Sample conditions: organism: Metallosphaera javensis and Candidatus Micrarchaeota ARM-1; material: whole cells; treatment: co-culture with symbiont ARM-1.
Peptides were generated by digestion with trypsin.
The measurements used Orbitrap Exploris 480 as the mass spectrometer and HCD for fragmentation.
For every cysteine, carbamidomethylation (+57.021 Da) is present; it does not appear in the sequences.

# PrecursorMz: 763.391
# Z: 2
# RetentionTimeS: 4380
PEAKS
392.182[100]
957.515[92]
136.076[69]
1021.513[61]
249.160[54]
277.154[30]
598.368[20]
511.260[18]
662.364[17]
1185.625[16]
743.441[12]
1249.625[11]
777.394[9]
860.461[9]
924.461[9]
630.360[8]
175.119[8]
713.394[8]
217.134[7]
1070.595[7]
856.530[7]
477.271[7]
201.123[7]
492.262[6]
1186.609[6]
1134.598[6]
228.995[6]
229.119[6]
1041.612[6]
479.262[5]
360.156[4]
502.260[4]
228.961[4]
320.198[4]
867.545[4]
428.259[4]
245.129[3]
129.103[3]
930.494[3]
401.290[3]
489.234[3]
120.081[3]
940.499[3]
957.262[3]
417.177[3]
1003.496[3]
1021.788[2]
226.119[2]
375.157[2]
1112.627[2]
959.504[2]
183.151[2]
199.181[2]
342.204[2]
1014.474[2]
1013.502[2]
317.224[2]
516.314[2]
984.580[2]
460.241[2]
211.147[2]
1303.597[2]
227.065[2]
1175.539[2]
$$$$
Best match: YLDLPFDGIGLM(ox)R (99%)
Calculated mass: 1524.7647 Da
Share of listed intensity explained: 85%
Observed mass: 1524.767 Da
Residues the ladder does not order: Y1-L2, G8-I9, G10-M12
Annotated peaks:
120.081	F immonium
136.076	Y immonium
175.119	y1
201.123	internal LD-CO
217.134	internal PF-CO
229.119	internal LD
245.129	internal PF
249.160	a2
277.154	b2
342.204	internal LDL
360.156	internal PFD
392.182	b3
417.177	internal PFDG
428.259	y4-CH4SO
479.262	y9-CH4SO²⁺
492.262	y4
502.260	y9-H2O²⁺
511.260	y9²⁺
598.368	y6-CH4SO
662.364	y6
713.394	y7-CH4SO
777.394	y7
860.461	y8-CH4SO
924.461	y8
957.515	y9-CH4SO
1003.496	y9-H2O
1021.513	y9
1070.595	y10-CH4SO
1134.598	y10
1185.625	y11-CH4SO
1186.609	b11-H2O
1249.625	y11